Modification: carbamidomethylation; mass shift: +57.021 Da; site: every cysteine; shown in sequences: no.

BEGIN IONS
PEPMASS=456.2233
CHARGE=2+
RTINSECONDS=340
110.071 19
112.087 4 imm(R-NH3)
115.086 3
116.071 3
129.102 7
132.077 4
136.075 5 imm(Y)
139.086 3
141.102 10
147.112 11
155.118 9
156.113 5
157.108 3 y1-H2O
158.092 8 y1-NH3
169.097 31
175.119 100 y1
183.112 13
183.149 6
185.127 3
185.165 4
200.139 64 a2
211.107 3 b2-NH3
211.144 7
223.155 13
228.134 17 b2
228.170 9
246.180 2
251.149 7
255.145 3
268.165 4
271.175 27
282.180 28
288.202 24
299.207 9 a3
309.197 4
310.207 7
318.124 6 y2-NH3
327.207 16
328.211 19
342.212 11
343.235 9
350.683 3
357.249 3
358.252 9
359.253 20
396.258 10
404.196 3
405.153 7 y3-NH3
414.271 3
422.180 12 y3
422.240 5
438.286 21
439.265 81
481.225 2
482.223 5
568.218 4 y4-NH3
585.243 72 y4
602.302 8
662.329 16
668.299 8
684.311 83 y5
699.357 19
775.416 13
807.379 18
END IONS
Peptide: NLVYSCR (highly likely, 95%)
Mods: only the fixed ones; Theoretical neutral mass: 910.4331 Da; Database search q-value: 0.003; Residues the ladder does not order: N1-L2, S5-C6

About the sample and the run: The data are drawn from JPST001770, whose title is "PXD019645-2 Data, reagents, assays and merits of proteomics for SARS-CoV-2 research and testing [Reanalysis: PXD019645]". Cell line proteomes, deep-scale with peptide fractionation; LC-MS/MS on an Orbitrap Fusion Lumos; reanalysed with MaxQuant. Enzyme used for proteolysis: trypsin. Tandem mass spectra were obtained on Orbitrap Fusion Lumos.